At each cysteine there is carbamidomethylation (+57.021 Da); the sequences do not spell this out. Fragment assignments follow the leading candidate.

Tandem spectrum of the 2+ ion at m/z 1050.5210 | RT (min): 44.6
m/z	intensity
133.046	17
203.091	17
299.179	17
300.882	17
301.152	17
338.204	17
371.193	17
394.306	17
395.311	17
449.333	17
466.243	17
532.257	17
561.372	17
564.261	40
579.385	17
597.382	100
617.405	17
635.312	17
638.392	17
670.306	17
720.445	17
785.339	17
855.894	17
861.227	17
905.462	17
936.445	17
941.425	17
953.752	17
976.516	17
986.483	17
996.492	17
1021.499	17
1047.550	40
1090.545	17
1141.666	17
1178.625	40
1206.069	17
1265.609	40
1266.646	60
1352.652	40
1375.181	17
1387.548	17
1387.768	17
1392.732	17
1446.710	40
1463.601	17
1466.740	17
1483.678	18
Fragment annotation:
* 905.462 = y9
* 976.516 = y10
* 1047.550 = y11
* 1265.609 = y13
* 1352.652 = y14
* 635.312 = b6
Interpretation: STVEAFLSSMAASADVLAMAK
Certainty: highly likely
Chemical formula: C90H150N22O31S2
Calculated monoisotopic mass: 2099.0279 Da
Precursor error: -0.2 ppm
Share of listed intensity explained: 16%
Bonds covered: 6 of 20
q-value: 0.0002
Neutral mass: 2099.027 Da

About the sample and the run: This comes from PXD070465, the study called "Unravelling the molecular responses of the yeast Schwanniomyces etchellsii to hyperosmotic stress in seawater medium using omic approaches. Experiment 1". Sample details: organism: Schwanniomyces etchellsii; strain: CECT 11406; material: yeast cells. Cleaved with trypsin. What were the spectra measured on? TripleTOF 6600+.